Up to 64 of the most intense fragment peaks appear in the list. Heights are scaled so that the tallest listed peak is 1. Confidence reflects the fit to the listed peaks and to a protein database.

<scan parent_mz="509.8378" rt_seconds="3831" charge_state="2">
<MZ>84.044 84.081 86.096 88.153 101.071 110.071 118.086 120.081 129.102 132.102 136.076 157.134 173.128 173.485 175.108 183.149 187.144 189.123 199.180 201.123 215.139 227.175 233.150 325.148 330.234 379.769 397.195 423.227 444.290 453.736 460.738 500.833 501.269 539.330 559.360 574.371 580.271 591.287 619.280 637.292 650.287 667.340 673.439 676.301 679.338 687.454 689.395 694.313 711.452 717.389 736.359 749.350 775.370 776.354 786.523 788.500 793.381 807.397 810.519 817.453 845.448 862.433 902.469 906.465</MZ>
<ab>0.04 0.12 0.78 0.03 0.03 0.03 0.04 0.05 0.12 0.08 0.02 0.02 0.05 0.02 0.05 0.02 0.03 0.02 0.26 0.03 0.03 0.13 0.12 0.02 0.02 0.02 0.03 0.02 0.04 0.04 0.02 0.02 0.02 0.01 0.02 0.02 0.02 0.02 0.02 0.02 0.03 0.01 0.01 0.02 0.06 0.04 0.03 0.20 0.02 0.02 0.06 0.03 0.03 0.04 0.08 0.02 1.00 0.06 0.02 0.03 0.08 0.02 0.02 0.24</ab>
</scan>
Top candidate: KVKAFIVTL [98%]
Monoisotopic mass: 1017.6587 Da
Precursor mass error: +2.3 ppm
Share of listed intensity explained: 29%
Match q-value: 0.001
From protein: RecQ-mediated genome instability protein 1 (RMI1, Q9H9A7)
Protein positions: 509-517
Taxon: Homo sapiens
Observed mass: 1017.661 Da
Order not shown by the fragments: K1-F5
Interpreted peaks: 132.10 y1+, 233.15 y2+, 574.37 b5+, 687.45 b6+, 786.52 b7+, 444.29 b8++, 215.14 y2-H2O+, 500.83 parent-H2O++, 84.08 K-NH3 immonium, 86.10 L/I immonium, 120.08 F immonium

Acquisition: The sample material stems from Homo sapiens. Experimental condition: run type: fraction series; strain: SK-N-MC expressing HLA-A*02:01; material: cells; health: Ewing sarcoma; treatment: interferon gamma; dose: 100 IU/mL; time: 24 h; extract: HLA class I peptides (bb7.2 immunoprecipitation); fraction: 7. Protease digestion: not performed. Instrument: Orbitrap Fusion, HCD.